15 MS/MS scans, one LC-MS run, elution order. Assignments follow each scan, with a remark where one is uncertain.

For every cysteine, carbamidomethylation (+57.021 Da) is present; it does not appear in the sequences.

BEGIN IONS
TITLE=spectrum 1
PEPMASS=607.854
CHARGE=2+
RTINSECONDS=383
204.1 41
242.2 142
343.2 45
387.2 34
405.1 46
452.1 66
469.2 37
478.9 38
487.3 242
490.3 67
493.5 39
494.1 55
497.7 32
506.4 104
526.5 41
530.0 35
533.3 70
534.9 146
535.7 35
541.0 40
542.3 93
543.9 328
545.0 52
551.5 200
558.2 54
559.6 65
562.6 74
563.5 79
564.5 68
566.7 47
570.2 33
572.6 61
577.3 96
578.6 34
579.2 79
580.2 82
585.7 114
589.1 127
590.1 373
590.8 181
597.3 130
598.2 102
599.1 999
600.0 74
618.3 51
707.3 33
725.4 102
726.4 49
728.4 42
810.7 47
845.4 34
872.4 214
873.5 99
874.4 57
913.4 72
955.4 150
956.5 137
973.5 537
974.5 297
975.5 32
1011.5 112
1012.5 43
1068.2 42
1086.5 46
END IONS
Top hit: IKTFKQQHGK (99%)
Chemical formula: C55H91N17O14
Calculated mass: 1213.6931 Da
Protein match: Citrate synthase, mitochondrial (Cs, Q9CZU6)
Order not fixed by the main ion series: Q7-H8
Explained peaks: precursor-H2O++ 599.1, y_8+ 973.5, y_8+ isotope 974.5, y_8++ 487.3, y_7+ 872.4, y_9++ 551.5, y_8-H2O+ 955.4, b_9++ 534.9, b_2+ 242.2, y_5+ 597.3, b_8+ 1011.5, b_8++ 506.4, y_6+ 725.4, y_7+ isotope 873.5, y_9-H2O++ 542.3, y_5-NH3+ 580.2, y_5-H2O+ 579.2, b_4+ 490.3, y_4-NH3+ 452.1, b_5+ 618.3, y_6+ isotope 726.4, b_3+ 343.2, b_8+ isotope 1012.5, b_6-H2O+ 728.4, y_2+ 204.1, y_4+ 469.2

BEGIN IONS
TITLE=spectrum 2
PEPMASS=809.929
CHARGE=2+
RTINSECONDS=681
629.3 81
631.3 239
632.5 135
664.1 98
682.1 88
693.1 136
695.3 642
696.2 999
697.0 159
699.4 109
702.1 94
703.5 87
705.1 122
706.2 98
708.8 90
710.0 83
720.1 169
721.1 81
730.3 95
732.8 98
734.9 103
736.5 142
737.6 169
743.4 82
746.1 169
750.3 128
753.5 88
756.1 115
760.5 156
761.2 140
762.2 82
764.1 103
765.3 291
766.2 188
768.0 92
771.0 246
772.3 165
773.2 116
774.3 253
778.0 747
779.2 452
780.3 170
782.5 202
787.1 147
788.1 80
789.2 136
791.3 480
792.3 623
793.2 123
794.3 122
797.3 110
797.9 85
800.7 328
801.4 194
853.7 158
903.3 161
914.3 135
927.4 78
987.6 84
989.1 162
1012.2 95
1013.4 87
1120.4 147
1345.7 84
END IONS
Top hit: KLEKAENEALAM(+15.99)QK (90%)
Chemical formula: C68H119N19O24S
Calculated mass: 1617.8396 Da
Protein match: B-cell receptor-associated protein 31 (Bcap31, Q61335)
Order not fixed by the main ion series: L2-K4, A5-E6, N7-K14
Explained peaks: precursor-H2O++ 800.7, y_13++ 746.1, y_10+ 1120.4, b_6+ 699.4

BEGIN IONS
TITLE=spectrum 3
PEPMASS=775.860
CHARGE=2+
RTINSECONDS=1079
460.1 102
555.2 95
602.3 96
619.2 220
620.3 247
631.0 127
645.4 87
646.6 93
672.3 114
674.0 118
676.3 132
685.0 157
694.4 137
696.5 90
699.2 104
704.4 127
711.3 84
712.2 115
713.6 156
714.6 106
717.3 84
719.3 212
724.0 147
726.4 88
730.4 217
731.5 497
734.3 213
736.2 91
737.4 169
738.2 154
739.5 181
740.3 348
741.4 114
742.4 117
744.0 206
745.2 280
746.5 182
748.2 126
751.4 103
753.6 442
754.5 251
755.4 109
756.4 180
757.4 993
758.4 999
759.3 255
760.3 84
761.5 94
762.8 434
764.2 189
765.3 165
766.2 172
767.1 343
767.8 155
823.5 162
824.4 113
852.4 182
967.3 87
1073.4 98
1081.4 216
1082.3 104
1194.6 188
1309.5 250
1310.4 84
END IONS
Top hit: IKDINDQMDESSR (90%)
Chemical formula: C61H103N19O26S
Calculated mass: 1549.7042 Da
Protein match: Pleckstrin homology-like domain family B member 2 (Phldb2, Q8K1N2)
Order not fixed by the main ion series: Q7-D9, E10-R13
Explained peaks: precursor-H2O++ 767.1, y_11+ 1309.5, y_9+ 1081.4, y_12++ 719.3, y_10+ 1194.6, y_7+ 852.4, y_9+ isotope 1082.3, b_6+ 699.2, b_9+ 1073.4, y_8+ 967.3, y_11+ isotope 1310.4

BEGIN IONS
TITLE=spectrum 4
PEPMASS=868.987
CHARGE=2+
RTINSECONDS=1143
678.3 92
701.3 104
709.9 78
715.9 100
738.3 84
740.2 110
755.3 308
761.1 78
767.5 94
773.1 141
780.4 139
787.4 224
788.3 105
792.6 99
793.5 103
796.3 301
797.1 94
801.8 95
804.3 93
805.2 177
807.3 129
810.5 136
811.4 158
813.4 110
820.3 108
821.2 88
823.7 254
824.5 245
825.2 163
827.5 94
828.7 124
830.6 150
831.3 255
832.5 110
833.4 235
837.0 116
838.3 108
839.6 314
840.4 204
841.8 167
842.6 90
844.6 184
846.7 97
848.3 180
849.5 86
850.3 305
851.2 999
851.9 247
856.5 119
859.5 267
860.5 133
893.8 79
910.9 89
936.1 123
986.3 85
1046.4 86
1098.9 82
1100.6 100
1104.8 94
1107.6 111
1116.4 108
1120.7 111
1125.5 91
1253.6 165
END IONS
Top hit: LLKEHSELQNRLEK (90%)
Chemical formula: C75H129N23O24
Calculated mass: 1735.9581 Da
Protein match: B-cell receptor-associated protein 29 (Bcap29, Q61334)
Order not fixed by the main ion series: L1-E4, S6-L8, Q9-E13
Explained peaks: b_13++ 796.3, y_6+ 787.4, y_10+ 1253.6, y_9+ 1116.4, y_6+ isotope 788.3

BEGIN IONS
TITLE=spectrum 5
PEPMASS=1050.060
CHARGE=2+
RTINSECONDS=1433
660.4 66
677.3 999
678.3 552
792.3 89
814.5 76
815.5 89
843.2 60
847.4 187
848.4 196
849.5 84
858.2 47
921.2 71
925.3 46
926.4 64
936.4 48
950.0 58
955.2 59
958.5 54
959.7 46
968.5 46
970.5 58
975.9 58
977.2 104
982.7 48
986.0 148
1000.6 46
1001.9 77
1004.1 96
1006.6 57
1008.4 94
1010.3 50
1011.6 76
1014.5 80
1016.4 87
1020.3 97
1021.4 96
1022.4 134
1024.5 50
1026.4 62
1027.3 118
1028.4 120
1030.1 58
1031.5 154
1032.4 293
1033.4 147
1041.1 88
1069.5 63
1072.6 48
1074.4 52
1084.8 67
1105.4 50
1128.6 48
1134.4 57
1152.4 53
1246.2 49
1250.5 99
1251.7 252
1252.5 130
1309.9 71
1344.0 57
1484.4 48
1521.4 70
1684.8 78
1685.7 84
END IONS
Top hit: KGTKPPSPYATITVGETSHK (90%)
Chemical formula: C93H151N25O30
Calculated mass: 2098.1059 Da
Protein match: Extended synaptotagmin-1 (Esyt1, Q3U7R1)
Order not fixed by the main ion series: G2-K4, P5-A10, I12-K20
Explained peaks: y_19++ 986.0, b_19++ or y_19-H2O++ 977.2, precursor-H2O++ 1041.1, y_16+ isotope 1685.7, y_16+ 1684.8, y_10+ 1072.6, b_11+ 1128.6

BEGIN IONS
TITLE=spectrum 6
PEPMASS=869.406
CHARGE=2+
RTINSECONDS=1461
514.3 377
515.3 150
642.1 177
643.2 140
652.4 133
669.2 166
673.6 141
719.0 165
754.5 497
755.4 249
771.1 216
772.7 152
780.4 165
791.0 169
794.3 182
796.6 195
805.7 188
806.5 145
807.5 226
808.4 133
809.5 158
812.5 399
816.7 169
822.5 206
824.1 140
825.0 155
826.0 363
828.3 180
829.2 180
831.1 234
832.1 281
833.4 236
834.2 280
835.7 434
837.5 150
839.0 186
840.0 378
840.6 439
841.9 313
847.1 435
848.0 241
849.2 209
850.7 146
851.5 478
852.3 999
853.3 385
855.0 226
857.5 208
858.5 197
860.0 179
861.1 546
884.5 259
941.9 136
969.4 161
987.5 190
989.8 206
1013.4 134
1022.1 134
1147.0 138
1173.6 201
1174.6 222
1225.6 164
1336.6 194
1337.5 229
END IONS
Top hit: CGALYCEGGQKPLER (90%)
Chemical formula: C72H116N22O24S2
Calculated mass: 1736.7974 Da
Protein match: Disintegrin and metalloproteinase domain-containing protein 8 (Adam8, Q05910)
Order not fixed by the main ion series: C1-L4, G8-K11, P12-R15
Explained peaks: y_4+ 514.3, y_8+ 884.5, y_10+ 1173.6, y_11+ 1336.6, y_7-H2O+ 809.5, y_4+ isotope 515.3, y_9+ 1013.4

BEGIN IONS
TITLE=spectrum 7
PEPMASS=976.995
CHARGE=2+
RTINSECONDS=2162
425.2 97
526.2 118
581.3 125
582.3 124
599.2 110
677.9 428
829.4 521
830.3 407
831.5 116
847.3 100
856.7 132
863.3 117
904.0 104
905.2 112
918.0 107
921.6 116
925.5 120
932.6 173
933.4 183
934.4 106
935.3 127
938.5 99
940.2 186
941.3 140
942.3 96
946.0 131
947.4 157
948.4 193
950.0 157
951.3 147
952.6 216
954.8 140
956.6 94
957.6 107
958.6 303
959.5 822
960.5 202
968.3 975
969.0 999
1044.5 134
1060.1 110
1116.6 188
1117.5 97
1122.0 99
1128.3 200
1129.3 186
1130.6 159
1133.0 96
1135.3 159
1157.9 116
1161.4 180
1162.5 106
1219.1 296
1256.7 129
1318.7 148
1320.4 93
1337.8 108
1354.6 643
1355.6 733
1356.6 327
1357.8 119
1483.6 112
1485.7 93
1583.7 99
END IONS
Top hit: QLEVEPEGLEPEAEKQK (90%)
Chemical formula: C84H137N21O32
Calculated mass: 1951.9739 Da
Protein match: Lon protease homolog, mitochondrial (Lonp1, Q8CGK3)
Order not fixed by the main ion series: Q1-L2, E3-V4, P6-L9, P11-K17
Explained peaks: precursor-H2O++ 968.3, y_12+ 1354.6, y_7+ 829.4, y_12++ 677.9, y_8+ 958.6, y_15++ 856.7, b_5-H2O+ 581.3, y_13+ 1483.6, b_5+ 599.2, b_16++ or y_16-H2O++ 904.0

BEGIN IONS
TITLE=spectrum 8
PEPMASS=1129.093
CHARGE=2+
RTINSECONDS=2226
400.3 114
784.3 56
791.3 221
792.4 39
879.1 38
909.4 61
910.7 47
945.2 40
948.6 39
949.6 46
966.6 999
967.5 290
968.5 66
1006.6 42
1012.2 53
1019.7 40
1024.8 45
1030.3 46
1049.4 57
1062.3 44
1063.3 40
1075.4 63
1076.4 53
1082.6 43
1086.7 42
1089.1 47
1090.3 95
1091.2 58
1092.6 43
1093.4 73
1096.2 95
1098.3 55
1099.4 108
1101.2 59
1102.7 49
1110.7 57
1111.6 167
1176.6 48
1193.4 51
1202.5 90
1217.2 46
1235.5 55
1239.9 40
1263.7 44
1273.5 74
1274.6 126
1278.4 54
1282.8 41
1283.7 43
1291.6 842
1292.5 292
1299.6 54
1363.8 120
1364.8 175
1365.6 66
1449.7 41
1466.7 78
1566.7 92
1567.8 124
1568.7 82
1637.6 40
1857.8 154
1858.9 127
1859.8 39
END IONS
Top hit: APFFRGDQEKDPLLQDKPR (90%)
Chemical formula: C101H157N29O30
Calculated mass: 2256.1651 Da
Protein match: Transmembrane glycoprotein NMB (Gpnmb, Q99P91)
Order not fixed by the main ion series: A1-D7, Q8-K10, P12-D16, K17-R19
Explained peaks: y_8+ 966.6, b_11+ 1291.6, b_11+ isotope 1292.5, y_8+ isotope 967.5, b_7+ 791.3, b_16+ 1857.8, b_16+ isotope 1858.9, b_11-NH3+ 1274.6, y_3+ 400.3, y_12+ 1466.7, b_11-H2O+ 1273.5, b_10+ 1176.6, y_8-NH3+ 949.6, y_12-NH3+ 1449.7, b_7+ isotope 792.4

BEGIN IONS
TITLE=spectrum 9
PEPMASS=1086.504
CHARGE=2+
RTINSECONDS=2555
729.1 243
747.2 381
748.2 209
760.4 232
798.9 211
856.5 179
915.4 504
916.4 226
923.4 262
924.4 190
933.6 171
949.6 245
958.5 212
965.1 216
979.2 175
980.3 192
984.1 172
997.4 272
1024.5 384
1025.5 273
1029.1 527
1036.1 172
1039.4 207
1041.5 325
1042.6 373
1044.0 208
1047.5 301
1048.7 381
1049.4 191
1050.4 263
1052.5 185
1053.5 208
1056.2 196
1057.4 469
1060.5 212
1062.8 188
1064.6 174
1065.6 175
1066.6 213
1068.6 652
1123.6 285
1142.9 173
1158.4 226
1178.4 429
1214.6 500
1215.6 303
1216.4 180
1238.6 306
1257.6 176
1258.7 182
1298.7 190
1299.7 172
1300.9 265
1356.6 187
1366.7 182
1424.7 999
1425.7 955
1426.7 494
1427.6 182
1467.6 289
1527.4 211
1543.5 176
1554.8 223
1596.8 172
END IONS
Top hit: DTACKETQDVTYAQLCIR (90%)
Chemical formula: C89H146N26O33S2
Calculated mass: 2170.9987 Da
Protein match: Leukocyte immunoglobulin-like receptor subfamily B member 4A (Lilrb4a, Q64281)
Order not fixed by the main ion series: T2-K5, A13-R18
Explained peaks: y_17++ 1029.1, y_8+ 1024.5, y_10+ 1238.6, y_12+ 1467.6, y_9+ 1123.6, y_8+ isotope 1025.5, y_7+ 923.4, y_6+ 760.4, y_13++ 798.9, b_9+ 1049.4, y_7+ isotope 924.4, y_11+ 1366.7, y_13+ 1596.8

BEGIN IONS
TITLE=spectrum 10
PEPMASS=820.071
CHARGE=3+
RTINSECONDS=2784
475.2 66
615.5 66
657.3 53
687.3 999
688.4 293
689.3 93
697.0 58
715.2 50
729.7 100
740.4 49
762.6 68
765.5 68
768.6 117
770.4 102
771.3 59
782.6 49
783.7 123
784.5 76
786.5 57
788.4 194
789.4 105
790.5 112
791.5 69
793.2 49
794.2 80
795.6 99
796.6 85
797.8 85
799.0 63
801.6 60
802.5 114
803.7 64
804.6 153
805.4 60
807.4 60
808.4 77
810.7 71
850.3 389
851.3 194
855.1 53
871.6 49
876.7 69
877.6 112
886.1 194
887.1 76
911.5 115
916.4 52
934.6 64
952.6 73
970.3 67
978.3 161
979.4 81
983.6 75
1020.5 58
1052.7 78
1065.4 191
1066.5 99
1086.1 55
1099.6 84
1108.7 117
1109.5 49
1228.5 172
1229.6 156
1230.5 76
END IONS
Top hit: LKPDTPYTITVYSQYPDGEGGR as its M+1 isotope (90%)
Chemical formula: C110H165N27O37
Calculated mass: 2456.1860 Da
Order not fixed by the main ion series: L1-K2, P3-T8, I9-V11, E19-R22
Explained peaks: y_7+ 687.3, y_8+ 850.3, y_7+ isotope 688.4, b_15++ 886.1, y_8+ isotope 851.3, y_10+ 1065.4, y_11+ 1228.5, y_9+ 978.3, b_14++ 804.6, y_20++ 1108.7, b_14-H2O++ 795.6, y_10+ isotope 1066.5, y_20-H2O++ 1099.6, y_9+ isotope 979.4, y_5+ 475.2, b_11++ 615.5, b_16++ 934.6, b_18++ 1020.5, b_12++ 697.0, b_8+ 916.4, b_13++ 740.4

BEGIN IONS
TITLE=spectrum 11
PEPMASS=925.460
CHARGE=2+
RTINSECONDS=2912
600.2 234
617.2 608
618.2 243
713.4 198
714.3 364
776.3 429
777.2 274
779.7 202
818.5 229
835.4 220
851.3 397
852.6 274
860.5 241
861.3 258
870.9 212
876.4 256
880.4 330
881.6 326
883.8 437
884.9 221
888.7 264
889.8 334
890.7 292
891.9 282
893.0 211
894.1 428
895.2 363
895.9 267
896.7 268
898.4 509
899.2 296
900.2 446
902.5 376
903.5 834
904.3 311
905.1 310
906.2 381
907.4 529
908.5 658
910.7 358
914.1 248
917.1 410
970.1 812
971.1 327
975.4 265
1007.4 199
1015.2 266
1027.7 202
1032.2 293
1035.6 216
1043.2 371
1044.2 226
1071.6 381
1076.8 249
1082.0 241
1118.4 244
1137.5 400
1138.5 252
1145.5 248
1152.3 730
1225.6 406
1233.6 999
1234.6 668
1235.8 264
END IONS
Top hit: TNIIRDYLEDQQEGR (90%)
Chemical formula: C77H124N24O29
Calculated mass: 1848.8966 Da
Order not fixed by the main ion series: T1-D6, Q11-R15
Explained peaks: b_10+ 1233.6, b_10+ isotope 1234.6, y_5+ 617.2, y_9+ 1137.5, y_7+ 861.3, b_7+ 876.4, y_9+ isotope 1138.5, b_9+ 1118.4, y_5+ isotope 618.2, y_5-NH3+ 600.2, b_6+ 713.4

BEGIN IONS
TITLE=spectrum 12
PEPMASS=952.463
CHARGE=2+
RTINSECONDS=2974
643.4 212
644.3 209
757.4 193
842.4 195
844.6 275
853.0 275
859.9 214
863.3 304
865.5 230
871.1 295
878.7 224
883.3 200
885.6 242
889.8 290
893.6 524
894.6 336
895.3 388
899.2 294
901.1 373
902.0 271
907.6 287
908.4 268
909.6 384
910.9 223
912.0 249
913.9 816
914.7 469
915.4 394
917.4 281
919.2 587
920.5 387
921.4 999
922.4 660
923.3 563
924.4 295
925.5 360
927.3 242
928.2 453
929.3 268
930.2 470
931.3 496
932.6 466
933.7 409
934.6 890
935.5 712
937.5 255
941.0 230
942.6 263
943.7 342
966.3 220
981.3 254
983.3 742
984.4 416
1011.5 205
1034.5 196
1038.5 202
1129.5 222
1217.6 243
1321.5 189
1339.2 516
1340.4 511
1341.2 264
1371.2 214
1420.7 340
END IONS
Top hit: NSASEEDHLPLQVLQSH (90%)
Chemical formula: C80H126N24O30
Calculated mass: 1902.9072 Da
Protein match: Transient receptor potential cation channel subfamily V member 2 (Trpv2, Q9WTR1)
Order not fixed by the main ion series: N1-H8, P10-Q12, L14-H17
Explained peaks: y_8+ 921.4, b_9+ 983.3, y_8+ isotope 922.4, b_9+ isotope 984.4, precursor-H2O++ 943.7, b_13+ 1420.7, y_9+ 1034.5, b_12+ 1321.5

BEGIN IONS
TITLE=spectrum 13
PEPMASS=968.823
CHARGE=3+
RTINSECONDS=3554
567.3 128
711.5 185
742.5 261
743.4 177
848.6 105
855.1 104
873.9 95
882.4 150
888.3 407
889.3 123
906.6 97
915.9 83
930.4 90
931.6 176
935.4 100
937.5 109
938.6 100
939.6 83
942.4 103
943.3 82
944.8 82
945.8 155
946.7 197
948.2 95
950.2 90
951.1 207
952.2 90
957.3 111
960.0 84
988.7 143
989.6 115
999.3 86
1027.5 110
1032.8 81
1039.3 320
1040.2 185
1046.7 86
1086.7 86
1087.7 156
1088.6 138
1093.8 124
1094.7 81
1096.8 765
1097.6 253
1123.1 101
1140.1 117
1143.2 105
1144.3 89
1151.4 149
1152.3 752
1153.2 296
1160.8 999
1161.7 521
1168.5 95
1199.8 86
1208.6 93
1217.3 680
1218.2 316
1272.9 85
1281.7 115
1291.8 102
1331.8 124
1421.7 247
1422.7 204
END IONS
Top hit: EITQIQDTNDINDITYADLNLPKEK (90%)
Chemical formula: C125H202N32O47
Calculated mass: 2903.4400 Da
Order not fixed by the main ion series: E1-I2, T3-Q4, I11-I14, T15-Y16, A17-D18, L19-K25
Explained peaks: y_20++ 1160.8, y_19++ 1096.8, y_21++ 1217.3, y_23+++ 888.3, y_18++ 1039.3, y_16++ 931.6, y_17++ 988.7, b_5-H2O+ 567.3, y_23++ 1331.8, y_9+ 1027.5, y_11+ 1291.8, y_15++ 873.9, b_18++ 1032.8

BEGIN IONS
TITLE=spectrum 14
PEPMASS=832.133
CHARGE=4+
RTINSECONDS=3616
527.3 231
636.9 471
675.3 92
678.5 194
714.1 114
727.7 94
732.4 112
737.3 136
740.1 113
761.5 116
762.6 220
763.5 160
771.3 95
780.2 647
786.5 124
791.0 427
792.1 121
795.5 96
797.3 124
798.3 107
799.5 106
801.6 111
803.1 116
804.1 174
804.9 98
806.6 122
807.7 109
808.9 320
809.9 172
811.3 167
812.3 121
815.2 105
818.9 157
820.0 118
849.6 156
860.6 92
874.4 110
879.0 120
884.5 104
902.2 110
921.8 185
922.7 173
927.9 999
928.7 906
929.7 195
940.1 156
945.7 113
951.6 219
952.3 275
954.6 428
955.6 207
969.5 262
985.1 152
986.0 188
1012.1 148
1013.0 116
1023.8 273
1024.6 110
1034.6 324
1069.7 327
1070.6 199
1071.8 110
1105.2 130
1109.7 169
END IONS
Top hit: (+42.01)-AGSDTAPFLSQADDPDDGPAPGHPGLPGPMGNPK (90%)
Chemical formula: C143H213N39O51S
Calculated mass: 3324.4993 Da
Protein match: Protein spinster homolog 1 (Spns1, Q8R0G7)
Order not fixed by the main ion series: A1-A6, P7-L9, S10-Q11, P15-D17, G18-A20, G22-L26, P27-K34
Explained peaks: y_28+++ 927.9, y_20+++ 636.9, y_20++ 954.6, y_17++ 791.0, y_22++ 1069.7, b_21++ 1034.6, y_25+++ 808.9, b_20++ 986.0, y_21++ 1012.1, y_23++ 1105.2, y_8+ 797.3, b_8-H2O+ 771.3

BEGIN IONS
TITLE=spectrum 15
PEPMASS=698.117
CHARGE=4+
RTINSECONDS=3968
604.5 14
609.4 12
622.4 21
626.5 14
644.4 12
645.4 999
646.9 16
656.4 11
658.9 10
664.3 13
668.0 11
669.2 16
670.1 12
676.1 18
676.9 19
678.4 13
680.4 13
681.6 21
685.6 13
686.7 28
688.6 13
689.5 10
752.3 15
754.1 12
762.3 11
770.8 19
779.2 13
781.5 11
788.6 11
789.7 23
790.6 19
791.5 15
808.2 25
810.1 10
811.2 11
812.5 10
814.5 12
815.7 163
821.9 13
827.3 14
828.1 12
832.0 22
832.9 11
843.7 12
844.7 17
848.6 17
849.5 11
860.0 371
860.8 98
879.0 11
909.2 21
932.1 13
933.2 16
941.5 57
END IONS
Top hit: YQQKPGSSPKPWIYGTSNLASGVPAR (45%)
Explained peaks: b_5+ 645.4, b_7+ 789.7, y_17++ 909.2

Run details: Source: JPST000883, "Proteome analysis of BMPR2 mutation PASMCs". In terms of species, the sample is from Mus musculus. Conditions of this sample: material: pulmonary artery smooth muscle cells; genotype: BMPR2 mutant, PERK conditional knockout; treatment: hypoxia. enzyme=trypsin. Instrument used: Orbitrap Fusion ETD. MS2 resolution: low (0.5 m/z tolerance).